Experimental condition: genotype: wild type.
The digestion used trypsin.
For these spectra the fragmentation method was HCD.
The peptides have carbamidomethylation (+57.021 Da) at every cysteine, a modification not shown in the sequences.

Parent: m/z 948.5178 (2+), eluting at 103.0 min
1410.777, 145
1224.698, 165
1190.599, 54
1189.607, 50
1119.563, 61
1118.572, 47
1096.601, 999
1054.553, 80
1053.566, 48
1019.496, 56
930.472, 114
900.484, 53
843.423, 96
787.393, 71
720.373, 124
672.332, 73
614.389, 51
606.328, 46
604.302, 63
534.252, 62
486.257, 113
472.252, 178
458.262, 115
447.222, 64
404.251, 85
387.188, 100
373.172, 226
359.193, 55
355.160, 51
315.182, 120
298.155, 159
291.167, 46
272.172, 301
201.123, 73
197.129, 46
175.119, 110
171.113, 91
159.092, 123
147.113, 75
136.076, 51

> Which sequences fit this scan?
VASDIWKPVLSIDAEPR (confidence 99%)

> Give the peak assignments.
mz,ion
159.09,Imm-W
171.11,b2
175.12,y1
197.13,int PV
201.12,int LS
272.17,y2
315.18,int WK
355.16,b4-H2O
373.17,b4
387.19,int ASDI
458.26,a5
472.25,y4
486.26,b5
672.33,b6
787.39,y7
900.48,y8
1096.60,y10
1224.70,y11
1410.78,y12

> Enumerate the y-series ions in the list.
y1, y2, y4, y7, y8, y10, y11 and y12.

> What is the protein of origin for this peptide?
Chromosome alignment-maintaining phosphoprotein 1 (Champ1, Q8K327), residues 500 to 516.

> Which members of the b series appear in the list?
b2, b4, b5 and b6.